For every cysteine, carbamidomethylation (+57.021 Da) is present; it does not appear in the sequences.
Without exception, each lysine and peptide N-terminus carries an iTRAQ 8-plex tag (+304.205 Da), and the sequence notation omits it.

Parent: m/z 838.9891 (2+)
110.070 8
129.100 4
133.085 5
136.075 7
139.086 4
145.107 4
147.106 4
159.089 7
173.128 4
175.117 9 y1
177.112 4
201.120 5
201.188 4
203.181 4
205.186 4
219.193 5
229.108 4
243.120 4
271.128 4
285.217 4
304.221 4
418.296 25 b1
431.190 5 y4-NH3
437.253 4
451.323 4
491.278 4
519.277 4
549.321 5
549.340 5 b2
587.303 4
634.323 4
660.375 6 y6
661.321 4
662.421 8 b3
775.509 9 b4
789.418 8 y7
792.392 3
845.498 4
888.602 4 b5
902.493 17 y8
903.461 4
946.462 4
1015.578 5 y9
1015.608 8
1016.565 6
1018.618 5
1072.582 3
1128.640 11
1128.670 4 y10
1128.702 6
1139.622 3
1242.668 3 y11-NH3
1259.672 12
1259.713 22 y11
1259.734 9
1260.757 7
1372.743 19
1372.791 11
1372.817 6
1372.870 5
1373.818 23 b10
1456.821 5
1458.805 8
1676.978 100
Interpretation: LMLLLEVISGER (0.90)
Molecular formula: C68[13C]7H133N18[15N]O21S
Theoretical neutral mass: 1675.9849 Da
Neutral mass: 1675.964 Da
Order taken from the database: V7-G10

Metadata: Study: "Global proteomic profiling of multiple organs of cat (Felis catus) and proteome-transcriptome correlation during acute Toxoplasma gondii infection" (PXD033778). Taxonomy: Felis catus. Sample details: time: 7 days post-infection. Proteins were cut into peptides with trypsin. Which instrument? TripleTOF 5600.